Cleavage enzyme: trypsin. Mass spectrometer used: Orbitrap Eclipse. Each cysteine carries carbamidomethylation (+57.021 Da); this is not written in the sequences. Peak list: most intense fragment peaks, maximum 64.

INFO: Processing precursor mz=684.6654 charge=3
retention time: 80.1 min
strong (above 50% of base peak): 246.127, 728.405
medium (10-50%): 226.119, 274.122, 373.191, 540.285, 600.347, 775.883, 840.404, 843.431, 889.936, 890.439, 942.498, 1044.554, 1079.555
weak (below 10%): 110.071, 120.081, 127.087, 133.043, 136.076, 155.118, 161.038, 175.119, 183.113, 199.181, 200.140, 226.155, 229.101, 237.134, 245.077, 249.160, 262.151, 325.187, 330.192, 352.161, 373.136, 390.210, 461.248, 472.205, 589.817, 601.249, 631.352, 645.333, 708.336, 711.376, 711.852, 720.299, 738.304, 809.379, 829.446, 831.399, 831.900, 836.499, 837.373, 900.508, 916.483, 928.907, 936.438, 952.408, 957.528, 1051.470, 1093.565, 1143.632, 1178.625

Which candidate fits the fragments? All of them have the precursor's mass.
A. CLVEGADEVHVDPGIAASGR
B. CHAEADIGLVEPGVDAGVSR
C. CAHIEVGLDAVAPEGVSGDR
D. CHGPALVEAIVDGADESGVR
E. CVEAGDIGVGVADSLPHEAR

Answer: A

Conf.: confident
Ions assigned:
728.405 → y8
246.127 → a2
274.122 → b2
843.431 → y9
1079.555 → y11
942.498 → y10
540.285 → y11²⁺
373.191 → b3
890.439 → y18²⁺ iso1
840.404 → y17²⁺
775.883 → y16²⁺
889.936 → y18²⁺
461.248 → y5
110.071 → imm. H
175.119 → y1
831.900 → b16²⁺
352.161 → int HVD
133.043 → a1
831.399 → y17-H2O²⁺
237.134 → int VH
373.136 → int EGAD
711.376 → y8-NH3
245.077 → int DE
1178.625 → y12
631.352 → y7
390.210 → y4
711.852 → y14²⁺
589.817 → y12²⁺
645.333 → y13-H2O²⁺